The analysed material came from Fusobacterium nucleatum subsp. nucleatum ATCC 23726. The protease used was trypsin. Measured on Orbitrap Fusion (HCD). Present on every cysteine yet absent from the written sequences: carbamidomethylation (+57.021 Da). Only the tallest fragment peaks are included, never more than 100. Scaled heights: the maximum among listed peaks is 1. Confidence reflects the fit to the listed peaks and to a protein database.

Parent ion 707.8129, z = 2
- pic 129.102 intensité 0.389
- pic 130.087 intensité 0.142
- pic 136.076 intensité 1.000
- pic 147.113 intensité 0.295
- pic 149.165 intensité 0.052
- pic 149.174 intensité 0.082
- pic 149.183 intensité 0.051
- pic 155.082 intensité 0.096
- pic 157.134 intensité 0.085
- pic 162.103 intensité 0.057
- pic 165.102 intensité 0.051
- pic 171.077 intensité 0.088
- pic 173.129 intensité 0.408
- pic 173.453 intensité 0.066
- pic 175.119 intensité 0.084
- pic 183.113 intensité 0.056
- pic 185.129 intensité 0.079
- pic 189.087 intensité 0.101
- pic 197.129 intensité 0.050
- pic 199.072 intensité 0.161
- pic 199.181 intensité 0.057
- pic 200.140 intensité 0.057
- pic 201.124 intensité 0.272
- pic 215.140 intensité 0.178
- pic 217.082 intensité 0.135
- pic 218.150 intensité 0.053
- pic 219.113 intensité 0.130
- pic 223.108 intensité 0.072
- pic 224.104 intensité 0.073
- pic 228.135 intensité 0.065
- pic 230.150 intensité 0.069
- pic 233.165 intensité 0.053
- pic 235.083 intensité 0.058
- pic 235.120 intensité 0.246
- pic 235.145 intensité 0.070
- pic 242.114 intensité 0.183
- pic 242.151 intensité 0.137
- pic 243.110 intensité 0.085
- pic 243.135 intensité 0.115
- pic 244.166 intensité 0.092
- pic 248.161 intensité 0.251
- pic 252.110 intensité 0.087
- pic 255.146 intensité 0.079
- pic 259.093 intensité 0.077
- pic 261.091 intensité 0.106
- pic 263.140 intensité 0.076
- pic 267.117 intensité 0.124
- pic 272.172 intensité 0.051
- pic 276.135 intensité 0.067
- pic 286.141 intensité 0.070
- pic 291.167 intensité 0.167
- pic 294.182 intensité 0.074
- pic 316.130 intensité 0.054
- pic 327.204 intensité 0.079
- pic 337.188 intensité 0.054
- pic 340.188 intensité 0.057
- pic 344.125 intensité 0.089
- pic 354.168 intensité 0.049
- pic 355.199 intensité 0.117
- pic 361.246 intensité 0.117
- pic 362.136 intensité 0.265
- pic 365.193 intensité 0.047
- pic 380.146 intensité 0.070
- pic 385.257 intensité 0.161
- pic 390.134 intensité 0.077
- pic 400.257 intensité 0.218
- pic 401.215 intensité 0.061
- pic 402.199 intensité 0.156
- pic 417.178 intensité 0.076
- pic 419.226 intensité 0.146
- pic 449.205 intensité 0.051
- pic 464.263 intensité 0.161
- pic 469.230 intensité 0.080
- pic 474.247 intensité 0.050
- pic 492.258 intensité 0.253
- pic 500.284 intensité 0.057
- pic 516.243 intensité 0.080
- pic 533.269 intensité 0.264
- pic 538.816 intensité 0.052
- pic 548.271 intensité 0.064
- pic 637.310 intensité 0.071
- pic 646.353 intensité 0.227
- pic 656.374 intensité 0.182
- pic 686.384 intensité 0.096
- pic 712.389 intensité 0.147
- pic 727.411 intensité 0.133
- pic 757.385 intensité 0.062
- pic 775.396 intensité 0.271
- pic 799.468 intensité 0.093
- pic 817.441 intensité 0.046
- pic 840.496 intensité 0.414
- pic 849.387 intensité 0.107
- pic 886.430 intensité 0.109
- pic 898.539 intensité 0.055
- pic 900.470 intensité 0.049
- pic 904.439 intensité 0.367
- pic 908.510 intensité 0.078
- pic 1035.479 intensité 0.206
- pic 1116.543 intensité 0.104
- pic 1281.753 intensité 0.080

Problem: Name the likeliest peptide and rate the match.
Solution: ESYMEELNQGSK
Certainty: 0.99

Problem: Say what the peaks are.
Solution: y1 (147.113); y3 (291.167); y4 (419.226); y5 (533.269); y6 (646.353); y7 (775.396); y8 (904.439); y9 (1035.479); b2 (217.082); b3 (380.146); y1-H2O (129.102); y1-NH3 (130.087); y4-H2O (401.215); y4-NH3 (402.199); y5-NH3 (516.243); y7-H2O (757.385); y8-H2O (886.430); b2-H2O (199.072); b3-H2O (362.136); a2 (189.087); internal MEE (390.134); imm. Y (136.076)

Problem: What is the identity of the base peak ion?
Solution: Assignment for m/z 136.076: imm. Y, i.e. the immonium ion of tyrosine.

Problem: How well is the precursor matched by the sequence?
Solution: The m/z should be 707.8114 in theory, so the error is +2.1 ppm.

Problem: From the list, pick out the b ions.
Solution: b2 and b3.